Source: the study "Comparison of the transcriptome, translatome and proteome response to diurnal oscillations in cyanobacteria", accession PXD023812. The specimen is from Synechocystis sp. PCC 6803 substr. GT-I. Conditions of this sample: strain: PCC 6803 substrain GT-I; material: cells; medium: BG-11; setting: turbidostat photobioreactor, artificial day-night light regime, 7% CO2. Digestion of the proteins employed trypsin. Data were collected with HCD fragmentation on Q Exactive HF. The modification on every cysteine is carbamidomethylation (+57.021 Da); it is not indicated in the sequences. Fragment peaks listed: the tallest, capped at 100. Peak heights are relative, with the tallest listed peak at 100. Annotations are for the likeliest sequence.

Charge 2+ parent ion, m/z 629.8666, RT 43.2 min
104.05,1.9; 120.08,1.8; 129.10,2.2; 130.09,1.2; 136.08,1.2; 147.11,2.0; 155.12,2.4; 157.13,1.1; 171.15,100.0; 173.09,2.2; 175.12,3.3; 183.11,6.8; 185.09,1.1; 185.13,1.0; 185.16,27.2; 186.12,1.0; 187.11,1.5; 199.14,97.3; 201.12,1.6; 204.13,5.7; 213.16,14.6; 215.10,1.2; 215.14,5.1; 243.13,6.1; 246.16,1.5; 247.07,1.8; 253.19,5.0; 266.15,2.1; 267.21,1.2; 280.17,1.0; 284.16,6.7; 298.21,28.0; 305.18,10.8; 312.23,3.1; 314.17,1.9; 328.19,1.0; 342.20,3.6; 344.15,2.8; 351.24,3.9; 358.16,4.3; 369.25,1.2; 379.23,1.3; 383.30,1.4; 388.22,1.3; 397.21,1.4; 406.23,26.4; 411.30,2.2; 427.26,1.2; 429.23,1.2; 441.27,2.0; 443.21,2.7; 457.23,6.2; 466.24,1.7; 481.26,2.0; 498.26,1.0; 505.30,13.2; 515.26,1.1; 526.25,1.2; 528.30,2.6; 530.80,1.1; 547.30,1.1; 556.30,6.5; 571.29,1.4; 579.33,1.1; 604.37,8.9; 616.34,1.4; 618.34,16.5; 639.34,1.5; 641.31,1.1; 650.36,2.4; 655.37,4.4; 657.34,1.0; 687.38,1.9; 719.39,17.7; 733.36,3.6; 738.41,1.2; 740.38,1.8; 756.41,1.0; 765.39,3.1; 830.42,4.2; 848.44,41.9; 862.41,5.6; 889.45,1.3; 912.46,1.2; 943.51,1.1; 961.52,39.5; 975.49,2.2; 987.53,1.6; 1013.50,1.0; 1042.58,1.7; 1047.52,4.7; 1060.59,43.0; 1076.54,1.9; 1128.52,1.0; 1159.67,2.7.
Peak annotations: 129.10 = y1-H2O | 130.09 = y1-NH3 | 147.11 = y1 | 171.15 = a2 | 183.11 = internal VT-H2O | 185.16 = internal VL-CO | 186.12 = y2-H2O | 187.11 = y2-NH3 | 199.14 = b2 | 201.12 = internal VT | 204.13 = y2 | 213.16 = internal VL | 215.10 = internal DV | 215.14 = internal LE-CO | 243.13 = internal LE | 298.21 = b3 | 305.18 = y3 | 312.23 = internal VVL | 314.17 = internal DVV | 342.20 = internal VLE | 344.15 = internal EDV | 358.16 = internal LED | 383.30 = a4 | 388.22 = y4-H2O | 406.23 = y4 | 411.30 = b4 | 441.27 = internal VVLE | 443.21 = internal EDVV | 457.23 = internal VLED | 481.26 = y9++ | 505.30 = y5 | 530.80 = y10++ | 604.37 = y6 | 655.37 = b6 | 719.39 = y7 | 830.42 = y8-H2O | 848.44 = y8 | 943.51 = y9-H2O | 961.52 = y9 | 1042.58 = y10-H2O | 1060.59 = y10 | 1159.67 = y11
Call: VVVLEDVVTTGK [0.99]
PTMs: none | Molecular formula: C56H99N13O19 | Monoisotopic mass: 1257.7180 Da | Mass error: +0.5 ppm | Protein: Orotate phosphoribosyltransferase (pyrE, Q55574) | Species: Synechocystis sp. | Observed mass: 1257.719 Da | Stretches of unproven order: none
Probably mixed in: MDTFDAIYQR, 2+, precursor 630.29. Ions: 175.12 = y1 | 247.07 = b2 | 466.24 = y3 | 579.33 = y4 | 650.36 = y5 | 765.39 = y6 | 912.46 = y7 | 1013.50 = y8 | 1128.52 = y9